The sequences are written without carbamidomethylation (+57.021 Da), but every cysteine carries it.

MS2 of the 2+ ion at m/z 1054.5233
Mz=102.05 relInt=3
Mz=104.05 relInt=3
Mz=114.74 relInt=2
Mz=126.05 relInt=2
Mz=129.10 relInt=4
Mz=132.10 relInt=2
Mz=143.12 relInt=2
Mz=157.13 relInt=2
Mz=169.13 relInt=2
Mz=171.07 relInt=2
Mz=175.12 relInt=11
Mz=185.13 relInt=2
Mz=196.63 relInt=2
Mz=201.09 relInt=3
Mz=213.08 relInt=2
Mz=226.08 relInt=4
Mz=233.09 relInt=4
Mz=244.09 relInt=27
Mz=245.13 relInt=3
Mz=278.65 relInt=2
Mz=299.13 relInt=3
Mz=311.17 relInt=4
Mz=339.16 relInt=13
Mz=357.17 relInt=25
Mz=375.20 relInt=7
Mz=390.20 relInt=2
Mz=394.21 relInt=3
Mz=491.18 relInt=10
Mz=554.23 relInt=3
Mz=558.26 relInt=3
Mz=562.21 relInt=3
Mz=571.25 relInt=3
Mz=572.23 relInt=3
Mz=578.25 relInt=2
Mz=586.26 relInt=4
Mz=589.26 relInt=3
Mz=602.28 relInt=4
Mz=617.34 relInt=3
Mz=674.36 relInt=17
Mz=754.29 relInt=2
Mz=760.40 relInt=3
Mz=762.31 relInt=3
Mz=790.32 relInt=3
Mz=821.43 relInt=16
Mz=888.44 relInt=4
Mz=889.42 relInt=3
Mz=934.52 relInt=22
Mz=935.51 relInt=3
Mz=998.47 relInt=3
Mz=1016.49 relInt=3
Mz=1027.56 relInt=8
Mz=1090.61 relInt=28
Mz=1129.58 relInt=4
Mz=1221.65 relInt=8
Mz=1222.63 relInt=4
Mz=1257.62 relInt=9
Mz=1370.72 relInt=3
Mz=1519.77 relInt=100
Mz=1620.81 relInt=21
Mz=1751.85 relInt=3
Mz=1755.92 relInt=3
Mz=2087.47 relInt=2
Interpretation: ENLMTPSNMGVIFGPTLMR
Conf.: 0.99
Precursor mass error: +2.7 ppm
Explained intensity: 72%
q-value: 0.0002
Protein's organism: Homo sapiens
Measured neutral mass: 2107.032 Da
Order taken from the database: E1-N2, P6-N8, G10-V11, P15-M18
Fragment ions: 102.05 -> a1, 104.05 -> M immonium, 175.12 -> y1, 226.08 -> b2-H2O, 233.09 -> internal MT, 244.09 -> b2, 245.13 -> internal LM, 299.13 -> internal PSN, 339.16 -> b3-H2O, 357.17 -> b3, 571.25 -> b5-H2O, 586.26 -> internal PSNMGV, 589.26 -> b5, 617.34 -> y5, 674.36 -> y6, 760.40 -> y14²⁺, 821.43 -> y7, 934.52 -> y8, 1090.61 -> y10, 1221.65 -> y11, 1519.77 -> y14, 1620.81 -> y15, 1751.85 -> y16

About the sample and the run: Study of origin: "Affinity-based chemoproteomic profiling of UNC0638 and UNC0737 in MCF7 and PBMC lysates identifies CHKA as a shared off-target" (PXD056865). Derived from Homo sapiens. Affinity-based chemoproteomics was used to find protein targets of the G9a/GLP inhibitor UNC0638 and its inactive control UNC0737. A biotinylated UNC0638 analogue on streptavidin beads enriched binders from MCF7 or PBMC lysates pre-incubated with DMSO, UNC0638 or UNC0737 as competitors. Recorded for this sample: strain: peripheral blood mononuclear cells; material: whole cell lysate; extract: affinity pull-down on immobilised UNC0965 (biotinylated UNC0638). Digestion of the proteins employed trypsin. Data acquired on Q Exactive. Processing: isotope clusters collapsed and converted to charge 1; other peaks left as measured.